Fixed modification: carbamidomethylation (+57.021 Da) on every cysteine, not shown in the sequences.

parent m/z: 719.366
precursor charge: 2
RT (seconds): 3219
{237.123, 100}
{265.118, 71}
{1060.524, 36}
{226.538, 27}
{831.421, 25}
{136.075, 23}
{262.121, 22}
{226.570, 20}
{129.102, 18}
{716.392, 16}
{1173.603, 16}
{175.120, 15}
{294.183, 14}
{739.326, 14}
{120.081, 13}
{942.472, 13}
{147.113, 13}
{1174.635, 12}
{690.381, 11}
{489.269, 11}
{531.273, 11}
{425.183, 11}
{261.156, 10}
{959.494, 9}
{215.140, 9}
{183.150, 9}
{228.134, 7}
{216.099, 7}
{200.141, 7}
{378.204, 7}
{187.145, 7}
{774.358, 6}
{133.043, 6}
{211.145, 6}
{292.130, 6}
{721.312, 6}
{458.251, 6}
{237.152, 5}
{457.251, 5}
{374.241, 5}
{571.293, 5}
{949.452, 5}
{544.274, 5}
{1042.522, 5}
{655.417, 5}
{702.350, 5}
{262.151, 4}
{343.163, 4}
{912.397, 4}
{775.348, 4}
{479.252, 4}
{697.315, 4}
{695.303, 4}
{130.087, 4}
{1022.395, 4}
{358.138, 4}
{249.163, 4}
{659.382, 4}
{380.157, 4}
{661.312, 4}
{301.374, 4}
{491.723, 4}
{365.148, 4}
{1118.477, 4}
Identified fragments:
| m/z | ion |
|---|---|
| 129.102 | y1-H2O |
| 130.087 | y1-NH3 |
| 136.075 | immonium Y |
| 147.113 | y1 |
| 187.145 | int. IT-CO |
| 200.141 | int. LN-CO |
| 215.140 | int. IT |
| 228.134 | int. LN |
| 237.123 | a2 |
| 261.156 | y2 |
| 265.118 | b2 |
| 343.163 | int. DLN |
| 358.138 | int. QDGG |
| 374.241 | y3 |
| 378.204 | b3 |
| 479.252 | b4 |
| 489.269 | y4 |
| 659.382 | y6 |
| 716.392 | y7 |
| 831.421 | y8 |
| 949.452 | b9 |
| 959.494 | y9 |
| 1042.522 | y10-H2O |
| 1060.524 | y10 |
| 1173.603 | y11 |
Best candidate: TYITQDGGIDLNK
Posterior probability: 0.99
Modified residues: none
Bond coverage: 10 of 12
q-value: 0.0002
Protein's organism: Fervidobacterium pennivorans

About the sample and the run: The specimen is from Fervidobacterium pennivorans DSM 9078. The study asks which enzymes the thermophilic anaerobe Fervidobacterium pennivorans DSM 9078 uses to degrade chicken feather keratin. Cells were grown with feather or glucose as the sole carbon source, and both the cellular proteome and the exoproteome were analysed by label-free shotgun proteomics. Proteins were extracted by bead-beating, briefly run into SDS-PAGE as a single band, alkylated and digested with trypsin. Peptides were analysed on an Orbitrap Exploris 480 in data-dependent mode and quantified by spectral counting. Experimental condition: strain: DSM 9078; genome: CP003260. For digestion, trypsin was used. Source instrument: Orbitrap Exploris 480.